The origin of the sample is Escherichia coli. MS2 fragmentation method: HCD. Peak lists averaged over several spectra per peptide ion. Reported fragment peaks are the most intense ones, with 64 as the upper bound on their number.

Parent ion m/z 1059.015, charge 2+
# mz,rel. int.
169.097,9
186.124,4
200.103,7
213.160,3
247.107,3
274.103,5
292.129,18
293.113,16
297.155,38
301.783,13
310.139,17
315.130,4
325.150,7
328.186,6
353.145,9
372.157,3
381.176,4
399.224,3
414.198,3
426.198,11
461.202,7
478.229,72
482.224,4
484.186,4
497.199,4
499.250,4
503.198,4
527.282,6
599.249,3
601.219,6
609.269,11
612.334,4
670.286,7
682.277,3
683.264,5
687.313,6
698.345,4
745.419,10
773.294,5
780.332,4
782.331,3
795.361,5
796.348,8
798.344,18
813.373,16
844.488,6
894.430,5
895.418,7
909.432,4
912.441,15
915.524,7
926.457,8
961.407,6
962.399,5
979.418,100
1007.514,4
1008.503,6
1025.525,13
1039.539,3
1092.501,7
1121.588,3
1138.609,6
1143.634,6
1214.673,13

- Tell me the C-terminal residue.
  The residue is tyrosine (Y).

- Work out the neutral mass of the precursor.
  2116.015 Da, found by subtracting 1.00728 from the m/z and multiplying the difference by 2.

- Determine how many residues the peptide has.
  It contains 20 residues.

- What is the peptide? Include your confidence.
  IVDAQGNDVLIPGTDMPAQY
Estimated probability: 99%

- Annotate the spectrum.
  * 169.097 = internal PA
* 200.103 = internal AQ
* 213.160 = b2
* 274.103 = internal GTD
* 292.129 = y2-H2O
* 293.113 = y2-NH3
* 297.155 = internal PAQ
* 310.139 = y2
* 315.130 = internal DAQ
* 328.186 = b3
* 372.157 = internal DAQG
* 381.176 = y3
* 399.224 = b4
* 414.198 = internal VDAQ
* 461.202 = y4-NH3
* 478.229 = y4
* 527.282 = b5
* 599.249 = internal PGTDMP
* 609.269 = y5
* 698.345 = b7
* 795.361 = b8-H2O
* 796.348 = b8-NH3
* 813.373 = b8
* 894.430 = b9-H2O
* 895.418 = b9-NH3
* 912.441 = b9
* 961.407 = y9-H2O
* 962.399 = y9-NH3
* 979.418 = y9
* 1007.514 = b10-H2O
* 1008.503 = b10-NH3
* 1025.525 = b10
* 1092.501 = y10
* 1121.588 = b11-NH3
* 1138.609 = b11

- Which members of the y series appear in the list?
  y2, y3, y4, y5, y9 and y10.

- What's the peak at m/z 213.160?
  m/z 213.160: b2, the first 2 residues (IV), charge 1+.

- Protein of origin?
  DNA-directed RNA polymerase subunit beta' (rpoC, P0A8T7), residues 1080 to 1099.

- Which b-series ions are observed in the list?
  b2, b3, b4, b5, b7, b8, b9, b10 and b11.